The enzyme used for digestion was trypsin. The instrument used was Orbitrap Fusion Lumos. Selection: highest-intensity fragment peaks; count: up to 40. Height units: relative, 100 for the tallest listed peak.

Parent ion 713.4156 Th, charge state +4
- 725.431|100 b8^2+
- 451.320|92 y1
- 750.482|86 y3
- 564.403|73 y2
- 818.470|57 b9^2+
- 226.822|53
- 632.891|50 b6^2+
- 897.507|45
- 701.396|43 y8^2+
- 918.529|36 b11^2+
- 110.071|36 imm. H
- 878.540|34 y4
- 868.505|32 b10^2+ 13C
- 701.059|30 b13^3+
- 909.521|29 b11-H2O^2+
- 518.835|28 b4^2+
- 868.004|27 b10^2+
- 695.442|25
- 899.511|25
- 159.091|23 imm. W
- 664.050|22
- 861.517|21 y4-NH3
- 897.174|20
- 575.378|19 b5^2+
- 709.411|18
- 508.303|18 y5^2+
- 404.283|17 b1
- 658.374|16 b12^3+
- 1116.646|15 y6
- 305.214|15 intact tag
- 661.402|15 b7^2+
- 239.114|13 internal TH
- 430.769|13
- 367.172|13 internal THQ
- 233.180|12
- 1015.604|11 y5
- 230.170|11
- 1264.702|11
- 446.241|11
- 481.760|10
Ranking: {"(tmtpro)-VAEK(tmtpro)IDGQWVTHQWLK(tmtpro)": 0.99}
Chemical formula: C114[13C]21H211N27[15N]6O33 | Theoretical neutral mass: 2849.6374 Da | Precursor error: -1.4 ppm | Explained intensity: 77% | Bonds covered: 13 of 15 | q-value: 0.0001 | Precursor neutral mass: 2849.633 Da